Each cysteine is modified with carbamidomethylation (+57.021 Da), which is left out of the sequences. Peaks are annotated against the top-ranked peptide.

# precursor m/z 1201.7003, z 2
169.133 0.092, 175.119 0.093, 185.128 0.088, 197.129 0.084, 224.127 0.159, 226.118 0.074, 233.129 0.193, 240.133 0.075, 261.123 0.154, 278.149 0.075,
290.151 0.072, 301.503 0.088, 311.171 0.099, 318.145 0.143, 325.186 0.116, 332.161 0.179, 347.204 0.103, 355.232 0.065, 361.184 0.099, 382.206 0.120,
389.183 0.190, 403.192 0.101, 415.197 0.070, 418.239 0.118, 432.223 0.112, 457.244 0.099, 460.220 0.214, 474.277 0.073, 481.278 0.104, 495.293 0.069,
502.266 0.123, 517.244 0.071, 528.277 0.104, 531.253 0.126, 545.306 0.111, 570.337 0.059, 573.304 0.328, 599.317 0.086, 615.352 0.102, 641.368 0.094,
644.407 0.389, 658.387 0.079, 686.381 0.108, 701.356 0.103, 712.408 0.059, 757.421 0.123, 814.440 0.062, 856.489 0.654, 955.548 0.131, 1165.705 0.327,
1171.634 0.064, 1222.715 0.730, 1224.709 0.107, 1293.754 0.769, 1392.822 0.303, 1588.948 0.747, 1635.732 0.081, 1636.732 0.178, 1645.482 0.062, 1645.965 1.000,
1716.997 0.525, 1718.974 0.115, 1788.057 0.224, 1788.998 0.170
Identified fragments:
- 175.119: y1
- 347.204: y3
- 418.239: y4
- 644.407: y6
- 856.489: y8
- 955.548: y9
- 1165.705: y11
- 1222.715: y12
- 1293.754: y13
- 1392.822: y14
- 1588.948: y16
- 1645.965: y17
- 1716.997: y18
- 1788.057: y19
- 185.128: b2
- 355.232: b4
- 615.352: b6
- 686.381: b7
- 757.421: b8
- 814.440: b9
- 658.387: a7
- 169.133: internal-PV-CO
- 197.129: internal-PV
- 226.118: internal-AGP
- 233.129: internal-PY-CO
- 261.123: internal-PY
- 318.145: internal-GPY
- 325.186: internal-AGPV
- 332.161: internal-PYA
- 389.183: internal-GPYA
- 460.220: internal-PYAAG
Putative IDs: {"ALIGPYAAGPVVAGPIVPDLLAATR": "almost certain, 99%"}
Modified residues: none; Molecular formula: C112H184N28O30; Calculated monoisotopic mass: 2401.3733 Da; Backbone bonds with an ion: 16 of 24; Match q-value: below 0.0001; Source protein: Helix-turn-helix domain-containing protein (OGH68_10875, A0ABY6I4N4); Protein positions: 244-268; Residues the ladder does not order: A1-L2, I3-G4, P5-Y6, P10-V11, P15-I16, P18-D19, A23-T24

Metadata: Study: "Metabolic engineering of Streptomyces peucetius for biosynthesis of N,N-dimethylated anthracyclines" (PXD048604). Source organism: Streptomyces peucetius subsp. caesius. The proteins underwent trypsin digestion. Tandem mass spectra were obtained on Q Exactive HF by means of HCD fragmentation.